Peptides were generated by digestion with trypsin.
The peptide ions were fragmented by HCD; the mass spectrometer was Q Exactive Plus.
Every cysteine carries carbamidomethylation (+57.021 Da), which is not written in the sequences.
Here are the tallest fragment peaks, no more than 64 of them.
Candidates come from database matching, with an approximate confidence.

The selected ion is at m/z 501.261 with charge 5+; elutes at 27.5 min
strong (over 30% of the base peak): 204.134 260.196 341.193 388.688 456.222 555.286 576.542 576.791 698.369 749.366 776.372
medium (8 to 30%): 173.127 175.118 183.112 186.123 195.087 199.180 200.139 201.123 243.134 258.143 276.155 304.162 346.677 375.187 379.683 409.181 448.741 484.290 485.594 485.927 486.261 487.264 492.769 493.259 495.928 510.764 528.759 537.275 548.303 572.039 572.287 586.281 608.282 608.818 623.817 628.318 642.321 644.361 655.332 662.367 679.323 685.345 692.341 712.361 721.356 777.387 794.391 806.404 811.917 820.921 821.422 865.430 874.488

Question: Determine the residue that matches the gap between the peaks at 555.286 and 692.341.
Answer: gap=137.055; residue=histidine (H); residue mass=137.059

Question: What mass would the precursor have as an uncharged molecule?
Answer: 2501.269 Da, found by subtracting 1.00728 from the m/z and multiplying the difference by 5.

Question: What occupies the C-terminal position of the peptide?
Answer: Lysine (K).

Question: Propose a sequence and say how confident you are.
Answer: AKFERTKPHCNIGTIGHVDHGK, firm, 99%

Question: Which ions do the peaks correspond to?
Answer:
183.112 → b2-NH3
186.123 → y2-H2O
200.139 → b2
204.134 → y2
341.193 → y3
346.677 → y6++
375.187 → y7++
409.181 → GHVD internal
456.222 → y4
510.764 → y10++
537.275 → y5-H2O
548.303 → b9++
555.286 → y5
628.318 → b10++
685.345 → b11++
692.341 → y6
721.356 → b19+++
749.366 → y7
811.917 → b14-H2O++
820.921 → b14++
821.422 → b14++ isotope

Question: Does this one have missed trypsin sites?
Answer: 2 missed, following K2 and R5.

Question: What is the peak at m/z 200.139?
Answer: m/z 200.139 = b2; the first 2 residues (AK), charge 1+.